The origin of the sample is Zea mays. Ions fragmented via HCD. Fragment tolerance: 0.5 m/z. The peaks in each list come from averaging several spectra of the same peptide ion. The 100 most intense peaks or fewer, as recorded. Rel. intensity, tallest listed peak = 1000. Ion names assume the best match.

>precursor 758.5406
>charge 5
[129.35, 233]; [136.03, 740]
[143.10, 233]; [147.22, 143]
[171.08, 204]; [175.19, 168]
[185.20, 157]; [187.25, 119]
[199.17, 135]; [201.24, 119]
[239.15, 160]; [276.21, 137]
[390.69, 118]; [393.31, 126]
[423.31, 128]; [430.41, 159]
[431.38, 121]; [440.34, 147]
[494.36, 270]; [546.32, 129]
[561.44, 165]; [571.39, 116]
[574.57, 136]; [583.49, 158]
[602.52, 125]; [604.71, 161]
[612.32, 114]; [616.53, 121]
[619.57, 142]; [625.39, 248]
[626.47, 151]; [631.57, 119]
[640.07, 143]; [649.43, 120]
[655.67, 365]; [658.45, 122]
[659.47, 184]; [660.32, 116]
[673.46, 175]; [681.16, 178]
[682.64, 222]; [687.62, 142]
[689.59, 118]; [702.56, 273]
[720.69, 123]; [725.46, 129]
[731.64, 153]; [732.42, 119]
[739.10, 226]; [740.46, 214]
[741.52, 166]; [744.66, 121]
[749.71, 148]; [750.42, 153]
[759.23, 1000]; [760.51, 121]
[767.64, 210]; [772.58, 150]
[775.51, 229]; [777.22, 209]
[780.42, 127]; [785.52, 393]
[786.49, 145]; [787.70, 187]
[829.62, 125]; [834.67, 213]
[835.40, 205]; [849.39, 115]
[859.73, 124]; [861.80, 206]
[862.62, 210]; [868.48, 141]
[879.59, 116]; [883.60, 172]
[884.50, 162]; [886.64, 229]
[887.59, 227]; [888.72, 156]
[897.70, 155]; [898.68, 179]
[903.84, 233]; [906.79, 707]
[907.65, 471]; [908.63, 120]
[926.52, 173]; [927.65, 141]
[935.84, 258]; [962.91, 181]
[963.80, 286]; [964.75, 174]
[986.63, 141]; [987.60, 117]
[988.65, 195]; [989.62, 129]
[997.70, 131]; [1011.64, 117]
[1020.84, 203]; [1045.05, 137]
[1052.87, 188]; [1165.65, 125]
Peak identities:
y1 +R	175.19
y2 +T	276.21
y3 +M(ox)	423.31
y4 +A	494.36
y5 +M	625.39
y6 +D	740.46
b2 +TH	239.15
b5 +LGH	546.32
b6 +L	659.47
b7 +L	772.58
b8 +N	886.64
b13^2	682.64
b14^2 +L	739.10
b15^2 +G	767.64
b17^2 +YD	906.79
b22^2	1165.65
imm Y	136.03
Ranked matches:
  THLGHLLNPGDHALGYDLYGANLNDDDM(ox)DMAM(ox)TR, probability 95%
Calculated mass: 3787.6665 Da; Bonds covered: 16 of 33; Order not shown by the fragments: T1-H2, L3-H5, P9-A13, Y16-D17, L18-N22, L23-M28